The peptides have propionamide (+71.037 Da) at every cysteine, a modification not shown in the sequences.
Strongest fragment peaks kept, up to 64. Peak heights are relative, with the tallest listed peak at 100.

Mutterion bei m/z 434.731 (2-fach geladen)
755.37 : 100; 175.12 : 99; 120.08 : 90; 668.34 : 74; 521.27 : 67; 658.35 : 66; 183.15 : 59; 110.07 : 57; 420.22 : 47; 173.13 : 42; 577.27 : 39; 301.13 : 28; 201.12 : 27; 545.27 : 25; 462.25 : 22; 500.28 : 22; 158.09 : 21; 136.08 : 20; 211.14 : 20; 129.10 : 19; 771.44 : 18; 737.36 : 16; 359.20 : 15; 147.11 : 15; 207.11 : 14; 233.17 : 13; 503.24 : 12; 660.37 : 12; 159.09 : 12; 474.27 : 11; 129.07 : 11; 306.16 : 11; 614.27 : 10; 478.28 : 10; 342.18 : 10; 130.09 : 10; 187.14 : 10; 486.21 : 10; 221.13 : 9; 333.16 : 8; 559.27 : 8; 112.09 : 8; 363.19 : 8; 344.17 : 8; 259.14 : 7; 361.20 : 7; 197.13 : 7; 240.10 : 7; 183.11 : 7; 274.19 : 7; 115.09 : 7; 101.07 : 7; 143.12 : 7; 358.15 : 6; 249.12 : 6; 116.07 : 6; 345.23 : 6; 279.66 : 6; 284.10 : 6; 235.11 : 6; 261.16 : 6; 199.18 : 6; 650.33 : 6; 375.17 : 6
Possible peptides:
1) ISFTGSTR (confidence 0.99)
Mods: none; Explained intensity: 48%; Bond coverage: 5 of 7; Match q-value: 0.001; Precursor neutral mass: 867.447 Da; Order taken from the database: G5-T7
What each peak is:
y1: 175.12
y4: 420.22
y5: 521.27
y6: 668.34
y7: 755.37
b2: 201.12
y1-NH3: 158.09
y2-NH3: 259.14
y6-H2O: 650.33
y7-H2O: 737.36
b2-H2O: 183.11
a2: 173.13
int(SF-CO): 207.11
int(FT-CO): 221.13
int(SF): 235.11
int(FT): 249.12
imm(R-NH3): 112.09
imm(F): 120.08

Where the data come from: The peptides result from digestion with trypsin. Acquired on Q Exactive.